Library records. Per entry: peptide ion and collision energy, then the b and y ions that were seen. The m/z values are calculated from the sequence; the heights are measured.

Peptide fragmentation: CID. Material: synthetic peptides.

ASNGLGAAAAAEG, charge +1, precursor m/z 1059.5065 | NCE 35
984.474/1000 b12
901.437/50 y11
855.432/510 b11
787.394/40 y10
784.395/330 b10
730.373/20 y9
713.358/150 b9
642.321/80 b8
617.289/60 y8
571.283/30 b7
560.267/20 y7
500.246/20 b6
489.230/20 y6

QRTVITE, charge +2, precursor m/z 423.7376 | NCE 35
699.415/714 b6
598.367/1000 b5
562.308/71 y5
485.283/143 b4
386.215/48 b3
362.192/119 y3
350.211/333 b6(2+)
299.687/24 b5(2+)
285.167/95 b2
249.108/1000 y2
148.060/428 y1

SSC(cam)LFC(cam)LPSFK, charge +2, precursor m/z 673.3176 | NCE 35
1199.522/120 b10
1171.564/50 y9
1052.454/30 b9
1011.533/470 y8
965.422/50 b8
898.449/980 y7
868.369/500 b7
755.285/110 b6
751.381/670 y6
629.802/50 y10(2+)
595.254/220 b5
591.350/270 y5
586.286/620 y9(2+)
506.270/10 y8(2+)
478.266/1000 y4
449.728/30 y7(2+)
448.186/160 b4
381.213/50 y3
335.102/130 b3
294.181/40 y2

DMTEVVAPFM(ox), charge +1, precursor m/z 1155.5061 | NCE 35
990.460/250 b9
909.439/40 y8
843.392/50 b8
808.391/20 y7
746.339/1000 b7
679.348/50 y6
675.302/130 b6
580.280/160 y5
576.233/50 b5
481.212/600 y4
410.174/900 y3

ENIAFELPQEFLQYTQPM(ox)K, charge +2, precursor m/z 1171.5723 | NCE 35
1985.968/24 y16
1951.944/84 b16
1914.931/48 y15
1823.885/24 b15
1767.862/72 y14
1722.837/48 b14
1638.820/217 y13
1559.774/84 b13
1525.736/1000 y12
1431.715/36 b12
1428.683/36 y11
1318.631/48 b11
1300.624/48 y10
1107.051/48 y18(2+)
1050.030/48 y17(2+)
1042.520/60 b9
1024.513/145 y8
993.487/72 y16(2+)
957.969/60 y15(2+)
914.462/48 b8
911.429/145 y7
884.435/36 y14(2+)
817.409/145 b7
783.371/108 y6
763.371/60 y12(2+)
714.845/24 y11(2+)
704.325/36 b6
620.307/60 y5
586.294/12 y9(2+)
575.282/24 b5
519.260/24 y4
428.214/24 b4
391.201/96 y3
357.177/24 b3

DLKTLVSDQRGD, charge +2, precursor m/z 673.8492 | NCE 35
1118.580/60 y10
1000.531/30 b9
990.485/1000 y9
889.437/710 y8
872.472/450 b8
776.353/910 y7
757.445/90 b7
677.285/60 y6
616.336/990 y11(2+)
607.330/260 b11(2+)
590.253/180 y5
578.820/120 b10(2+)
571.345/290 b5
559.794/820 y10(2+)
495.746/30 y9(2+)
475.226/900 y4
458.261/330 b4
445.222/40 y8(2+)
379.226/10 b7(2+)
357.213/110 b3
347.167/50 y3
339.146/90 y6(2+)
229.118/20 b2

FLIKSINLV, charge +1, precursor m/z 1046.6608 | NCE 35
929.582/1000 b8
816.498/160 b7
786.508/110 y7
702.455/200 b6
673.424/180 y6
589.371/90 b5
502.339/30 b4
374.244/40 b3

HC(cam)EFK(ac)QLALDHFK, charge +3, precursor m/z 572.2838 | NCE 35
1284.604/20 b10
1056.493/40 b8
985.456/80 b7
971.531/160 y8
872.372/540 b6
843.472/450 y7
789.393/410 y12(2+)
784.869/160 b12(2+)
744.313/270 b5
730.388/1000 y6
711.335/220 b11(2+)
709.377/90 y11(2+)
659.351/600 y5
644.856/20 y10(2+)
642.806/30 b10(2+)
585.292/20 b9(2+)
546.267/310 y4
528.750/220 b8(2+)
493.232/690 b7(2+)
486.269/50 y8(2+)
436.690/310 b6(2+)
431.240/130 y3
427.139/60 b3
422.240/180 y7(2+)
372.660/630 b5(2+)
365.698/110 y6(2+)
330.179/30 y5(2+)
298.097/100 b2
294.181/90 y2
216.124/10 y3(2+)
214.073/20 b3(2+)